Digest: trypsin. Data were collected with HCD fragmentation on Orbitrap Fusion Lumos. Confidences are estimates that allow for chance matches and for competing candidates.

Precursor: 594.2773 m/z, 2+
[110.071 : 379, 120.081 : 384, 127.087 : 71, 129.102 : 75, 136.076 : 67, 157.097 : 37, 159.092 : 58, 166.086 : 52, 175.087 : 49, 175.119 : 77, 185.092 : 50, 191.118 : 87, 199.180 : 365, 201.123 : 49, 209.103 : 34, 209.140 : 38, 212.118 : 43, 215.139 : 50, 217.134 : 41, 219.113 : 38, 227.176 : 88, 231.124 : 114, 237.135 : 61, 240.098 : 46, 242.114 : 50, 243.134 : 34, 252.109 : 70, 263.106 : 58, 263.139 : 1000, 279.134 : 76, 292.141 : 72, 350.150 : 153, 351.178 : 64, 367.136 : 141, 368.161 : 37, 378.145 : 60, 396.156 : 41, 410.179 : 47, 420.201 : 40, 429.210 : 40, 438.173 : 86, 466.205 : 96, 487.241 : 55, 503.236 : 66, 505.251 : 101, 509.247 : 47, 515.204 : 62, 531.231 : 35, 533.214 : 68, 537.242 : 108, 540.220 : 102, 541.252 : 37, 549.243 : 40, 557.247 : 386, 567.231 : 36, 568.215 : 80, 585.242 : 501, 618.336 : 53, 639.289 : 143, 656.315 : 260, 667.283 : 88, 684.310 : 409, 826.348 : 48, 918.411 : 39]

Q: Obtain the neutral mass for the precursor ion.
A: 1186.540 Da = 2 × (m/z − 1.00728).

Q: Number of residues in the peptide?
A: It has 11 residues.

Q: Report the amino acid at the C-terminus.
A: The residue is phenylalanine (F).

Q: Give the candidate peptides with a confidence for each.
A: FADNHVPGSPF 98%

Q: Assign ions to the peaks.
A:
y1: 166.086
y2: 263.139
b2: 219.113
b5: 585.242
b6: 684.310
b5-H2O: 567.231
b5-NH3: 568.215
b6-NH3: 667.283
a2: 191.118
a5: 557.247
a6: 656.315
int. SP-CO: 157.097
int. SP: 185.092
int. HV-CO: 209.140
int. HV: 237.135
int. PGS: 242.114
int. NH: 252.109
int. NHV: 351.178
int. DNH: 367.136
int. ADNH: 438.173
int. DNHV: 466.205
immonium H: 110.071
immonium F: 120.081

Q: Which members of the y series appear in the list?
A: y1 and y2.

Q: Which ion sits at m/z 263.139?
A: What appears at m/z 263.139 is y2, namely the last 2 residues (PF), charge 1+.

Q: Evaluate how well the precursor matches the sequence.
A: Theoretical m/z 594.2776; mass error -0.6 ppm.

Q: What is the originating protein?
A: Filamin-A (O3P69_013002, A0AAW0TTV3), residues 737 to 747; number of other genes with the same peptide: 1.